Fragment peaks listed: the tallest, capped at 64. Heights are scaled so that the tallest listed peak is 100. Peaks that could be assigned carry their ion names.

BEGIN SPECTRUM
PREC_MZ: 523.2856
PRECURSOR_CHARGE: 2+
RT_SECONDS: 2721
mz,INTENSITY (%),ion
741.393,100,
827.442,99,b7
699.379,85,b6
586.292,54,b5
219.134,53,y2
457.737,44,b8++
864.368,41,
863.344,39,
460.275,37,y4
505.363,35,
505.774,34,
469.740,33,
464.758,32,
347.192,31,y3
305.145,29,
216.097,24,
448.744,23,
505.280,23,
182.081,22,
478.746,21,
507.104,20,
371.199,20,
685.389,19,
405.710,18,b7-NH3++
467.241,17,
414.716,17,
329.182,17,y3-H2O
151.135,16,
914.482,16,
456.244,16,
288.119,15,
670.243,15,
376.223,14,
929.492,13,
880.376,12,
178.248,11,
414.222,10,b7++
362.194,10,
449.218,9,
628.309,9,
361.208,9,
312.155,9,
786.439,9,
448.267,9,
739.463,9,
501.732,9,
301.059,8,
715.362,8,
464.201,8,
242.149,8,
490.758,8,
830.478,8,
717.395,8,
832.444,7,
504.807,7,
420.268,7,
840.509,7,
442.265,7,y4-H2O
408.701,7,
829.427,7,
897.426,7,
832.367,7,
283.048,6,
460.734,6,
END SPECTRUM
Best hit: DRTNVIQSL
Confidence: very likely, 95%
Modified residues: none
Elemental formula: C43H76N14O16
Cleavages seen: 4 of 8
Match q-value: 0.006
Observed mass: 1044.557 Da
Order taken from the database: D1-V5

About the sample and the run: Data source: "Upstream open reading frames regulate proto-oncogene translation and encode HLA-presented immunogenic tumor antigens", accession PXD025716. Source organism: Homo sapiens. Sample details: material: CD34-enriched hematopoietic progenitor cells from mobilized blood; clinical group: benign (no hematological malignancy); extract: HLA class I peptides (W6/32 immunoaffinity); method: nano-LC-MS/MS, Orbitrap Fusion Lumos, CID, positive. Undigested sample; no protease applied. Note that fragmentation was by CID.